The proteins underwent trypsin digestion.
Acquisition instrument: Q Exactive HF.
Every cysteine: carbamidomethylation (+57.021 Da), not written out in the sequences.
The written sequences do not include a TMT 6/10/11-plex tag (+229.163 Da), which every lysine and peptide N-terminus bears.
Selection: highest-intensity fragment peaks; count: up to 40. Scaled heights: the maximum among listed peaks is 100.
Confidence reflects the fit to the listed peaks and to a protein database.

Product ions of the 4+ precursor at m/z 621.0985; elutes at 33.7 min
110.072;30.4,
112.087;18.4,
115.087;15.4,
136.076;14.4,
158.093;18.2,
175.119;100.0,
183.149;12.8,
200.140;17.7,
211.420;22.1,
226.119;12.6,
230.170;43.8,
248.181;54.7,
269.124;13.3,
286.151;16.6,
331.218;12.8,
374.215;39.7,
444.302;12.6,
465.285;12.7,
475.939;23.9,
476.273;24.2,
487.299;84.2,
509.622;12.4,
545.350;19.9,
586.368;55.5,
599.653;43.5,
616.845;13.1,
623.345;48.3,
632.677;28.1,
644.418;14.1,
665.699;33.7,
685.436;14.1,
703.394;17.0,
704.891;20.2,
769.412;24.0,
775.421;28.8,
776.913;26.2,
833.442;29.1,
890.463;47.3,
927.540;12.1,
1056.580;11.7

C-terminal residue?
Arginine, symbol R.

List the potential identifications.
TITVERPQRDEAGNVVLAQR [near certain, 99%]

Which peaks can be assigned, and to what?
112.087: imm. R-NH3
158.093: y1-NH3
175.119: y1
226.119: internal-PQ
230.170: intact tag
286.151: y2-NH3
331.218: b1
374.215: y3
444.302: b2
465.285: b6 2+
475.939: b10 3+
476.273: b10 3+ isotope
487.299: y4
545.350: b3
586.368: y5
599.653: b14 3+
616.845: precursor-NH3 4+
632.677: b15 3+
644.418: b4
665.699: b16 3+
685.436: y6
703.394: b17 3+
704.891: b10-NH3 2+
769.412: b11-NH3 2+
776.913: y14 2+
833.442: b13-NH3 2+
890.463: b14-NH3 2+
927.540: y9
1056.580: y10

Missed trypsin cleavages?
1 (after R9).